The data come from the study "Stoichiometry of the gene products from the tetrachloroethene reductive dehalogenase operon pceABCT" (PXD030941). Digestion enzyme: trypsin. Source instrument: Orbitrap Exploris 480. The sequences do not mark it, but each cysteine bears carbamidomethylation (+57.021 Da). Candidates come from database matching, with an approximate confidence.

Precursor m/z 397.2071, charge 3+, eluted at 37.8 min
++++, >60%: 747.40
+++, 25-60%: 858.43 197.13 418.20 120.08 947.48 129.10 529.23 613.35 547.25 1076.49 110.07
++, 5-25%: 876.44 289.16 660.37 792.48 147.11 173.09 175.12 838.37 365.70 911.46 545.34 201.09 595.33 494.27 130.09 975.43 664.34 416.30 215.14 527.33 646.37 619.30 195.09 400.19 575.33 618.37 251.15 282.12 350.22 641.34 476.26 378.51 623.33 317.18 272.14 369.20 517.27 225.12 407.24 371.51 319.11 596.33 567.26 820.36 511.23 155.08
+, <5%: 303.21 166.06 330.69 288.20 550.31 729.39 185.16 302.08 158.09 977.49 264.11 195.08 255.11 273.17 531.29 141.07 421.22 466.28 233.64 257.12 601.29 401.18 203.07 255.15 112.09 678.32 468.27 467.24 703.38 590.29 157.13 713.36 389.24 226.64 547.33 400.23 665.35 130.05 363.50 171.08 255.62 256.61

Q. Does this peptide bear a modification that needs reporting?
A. No, none to report.

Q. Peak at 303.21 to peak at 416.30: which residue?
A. Observed 113.09, residue mass 113.08, matched to leucine or isoleucine (L/I).

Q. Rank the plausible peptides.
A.
* ELAESDEIRK (prob. 99%)

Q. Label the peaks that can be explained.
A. {"112.09": "imm(R-NH3)", "129.10": "y1-H2O", "130.09": "y1-NH3", "147.11": "y1", "215.14": "a2", "225.12": "b2-H2O", "273.17": "y4²⁺", "303.21": "y2", "330.69": "y5²⁺", "416.30": "y3", "527.33": "y4-H2O", "545.34": "y4", "660.37": "y5", "729.39": "y6-H2O", "747.40": "y6", "858.43": "y7-H2O", "876.44": "y7", "947.48": "y8"}
Probably mixed in: VIHGSFEENR (3+), giving y1 175.12, y2 289.16, b3 350.22, b4 407.24, y3 418.20, b5 494.27, y4 547.25, b6 641.34, y7 838.37, y8 975.43